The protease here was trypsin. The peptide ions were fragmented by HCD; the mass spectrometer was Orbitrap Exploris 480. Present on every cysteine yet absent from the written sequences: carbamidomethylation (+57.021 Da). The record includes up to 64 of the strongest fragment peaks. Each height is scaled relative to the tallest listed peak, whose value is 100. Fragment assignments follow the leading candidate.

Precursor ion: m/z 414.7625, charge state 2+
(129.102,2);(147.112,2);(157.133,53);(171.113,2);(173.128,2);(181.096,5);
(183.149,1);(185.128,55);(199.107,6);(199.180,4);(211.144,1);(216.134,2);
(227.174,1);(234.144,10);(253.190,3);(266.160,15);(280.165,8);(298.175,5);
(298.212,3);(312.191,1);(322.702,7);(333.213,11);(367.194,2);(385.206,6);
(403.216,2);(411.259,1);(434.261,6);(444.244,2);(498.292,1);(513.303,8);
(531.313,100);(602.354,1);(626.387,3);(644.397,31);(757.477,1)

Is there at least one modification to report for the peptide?
No, there is none to report.

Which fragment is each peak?
531.313 -> y(5)+; 185.128 -> b(2)+; 157.133 -> a(2)+; 644.397 -> y(6)+; 266.160 -> y(5)++; 333.213 -> y(3)+; 234.144 -> y(2)+; 513.303 -> y(5)-H2O+; 280.165 -> int(PTV-H2O); 322.702 -> y(6)++; 434.261 -> y(4)+; 385.206 -> int(PTVS); 199.107 -> int(PT); 181.096 -> int(PT-H2O); 298.175 -> int(PTV); 199.180 -> int(LI-CO); 298.212 -> b(3)+; 626.387 -> y(6)-H2O+; 129.102 -> y(1)-H2O+; 147.112 -> y(1)+; 216.134 -> y(2)-H2O+; 171.113 -> int(PT-CO); 227.174 -> int(LI); 312.191 -> int(IPT); 211.144 -> int(IP); 411.259 -> int(IPTV); 757.477 -> y(7)+; 183.149 -> int(IP-CO)

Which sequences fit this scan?
ALIPTVSK, probability 99%

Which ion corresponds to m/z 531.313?
The peak at m/z 531.313 is the ion y(5)+, which here means the last 5 residues (PTVSK), charge 1+.

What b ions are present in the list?
b2 and b3.